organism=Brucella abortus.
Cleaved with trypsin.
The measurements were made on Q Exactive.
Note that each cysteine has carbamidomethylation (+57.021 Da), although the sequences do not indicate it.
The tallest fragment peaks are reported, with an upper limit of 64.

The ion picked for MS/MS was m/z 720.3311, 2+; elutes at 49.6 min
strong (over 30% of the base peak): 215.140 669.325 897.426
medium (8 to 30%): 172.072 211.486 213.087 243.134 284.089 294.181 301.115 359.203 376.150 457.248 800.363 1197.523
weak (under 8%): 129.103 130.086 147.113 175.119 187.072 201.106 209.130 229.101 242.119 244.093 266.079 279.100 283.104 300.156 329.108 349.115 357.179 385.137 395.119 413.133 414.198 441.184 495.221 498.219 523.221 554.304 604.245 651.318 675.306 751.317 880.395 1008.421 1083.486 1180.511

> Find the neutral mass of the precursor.
1438.648 Da, which is the difference m/z − 1.00728 multiplied by 2.

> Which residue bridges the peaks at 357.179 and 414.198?
With a residue mass of 57.021, glycine (G) matches the gap of 57.019.

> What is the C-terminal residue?
Residue: lysine (K).

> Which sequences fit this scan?
LENGEPMPDYFK (confident)

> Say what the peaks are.
897.43 -> y(7) | 669.33 -> y(5) | 215.14 -> a(2) | 243.13 -> b(2) | 301.12 -> ENG internal | 457.25 -> y(3) | 172.07 -> NG internal | 376.15 -> PDY internal | 1197.52 -> y(10) | 294.18 -> y(2) | 800.36 -> y(6) | 213.09 -> PD internal | 187.07 -> GE internal | 441.18 -> PMPD internal | 1083.49 -> y(9) | 604.25 -> PMPDY internal | 229.10 -> PM internal | 751.32 -> PMPDYF internal | 523.22 -> PDYF internal | 414.20 -> b(4) | 283.10 -> ENG-H2O internal | 130.09 -> y(1)-NH3 | 147.11 -> y(1) | 1180.51 -> y(10)-NH3 | 651.32 -> y(5)-H2O | 244.09 -> EN internal | 201.11 -> PM-CO internal | 357.18 -> b(3) | 129.10 -> y(1)-H2O | 279.10 -> DY internal | 880.40 -> y(7)-NH3